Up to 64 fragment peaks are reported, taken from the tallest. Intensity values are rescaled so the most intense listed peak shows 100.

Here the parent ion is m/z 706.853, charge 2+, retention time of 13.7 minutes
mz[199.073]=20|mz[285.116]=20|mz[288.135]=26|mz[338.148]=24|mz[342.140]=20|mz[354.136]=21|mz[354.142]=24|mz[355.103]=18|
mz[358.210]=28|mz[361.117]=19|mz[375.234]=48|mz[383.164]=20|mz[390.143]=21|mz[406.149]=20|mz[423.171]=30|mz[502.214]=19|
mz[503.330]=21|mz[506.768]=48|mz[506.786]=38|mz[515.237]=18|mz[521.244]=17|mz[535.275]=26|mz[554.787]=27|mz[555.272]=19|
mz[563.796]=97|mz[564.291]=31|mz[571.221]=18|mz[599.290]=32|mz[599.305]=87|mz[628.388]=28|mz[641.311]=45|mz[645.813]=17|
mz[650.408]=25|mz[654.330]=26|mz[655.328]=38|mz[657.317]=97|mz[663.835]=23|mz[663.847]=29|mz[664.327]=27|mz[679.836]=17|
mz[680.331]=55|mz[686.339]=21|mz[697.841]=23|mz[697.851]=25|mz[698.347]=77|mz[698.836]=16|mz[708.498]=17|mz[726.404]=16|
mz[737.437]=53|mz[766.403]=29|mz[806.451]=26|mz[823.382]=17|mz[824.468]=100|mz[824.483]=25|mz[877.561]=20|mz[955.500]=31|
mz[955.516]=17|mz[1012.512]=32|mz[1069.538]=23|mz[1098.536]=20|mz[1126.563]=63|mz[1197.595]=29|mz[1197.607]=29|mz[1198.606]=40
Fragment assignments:
| m/z | ion |
|---|---|
| 375.234 | y3 |
| 503.330 | y4 |
| 650.408 | y5 |
| 737.437 | y6 |
| 824.468 | y7 |
| 955.500 | y8 |
| 1012.512 | y9 |
| 506.768 | y9(2+) |
| 1069.538 | y10 |
| 535.275 | y10(2+) |
| 1126.563 | y11 |
| 563.796 | y11(2+) |
| 1197.607 | y12 |
| 599.305 | y12(2+) |
| 358.210 | y3-NH3 |
| 806.451 | y7-H2O |
| 554.787 | y11-H2O(2+) |
| 555.272 | y11-NH3(2+) |
| 654.330 | y13-H2O(2+) |
| 199.073 | b2-NH3 |
| 383.164 | b5-H2O |
| 571.221 | b7-H2O |
| 697.841 | precursor-H2O(2+) |
| 698.347 | precursor-NH3(2+) |
| 1198.606 | y12 M+1 |
Top candidate: SQAGGGMSSFKTRV
Match probability: 99%
Alternatives: none close
Calculated monoisotopic mass: 1411.6878 Da
Share of listed intensity explained: 50%
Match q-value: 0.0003
Order not fixed by the main ion series: S1-Q2, T12-V14

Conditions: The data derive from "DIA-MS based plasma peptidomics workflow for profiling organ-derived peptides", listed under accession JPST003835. Derived from Mus musculus. The sample: material: muscle; extract: endogenous peptide extract. Protease treatment was omitted before the peptides were measured. The instrument in this experiment was timsTOF HT.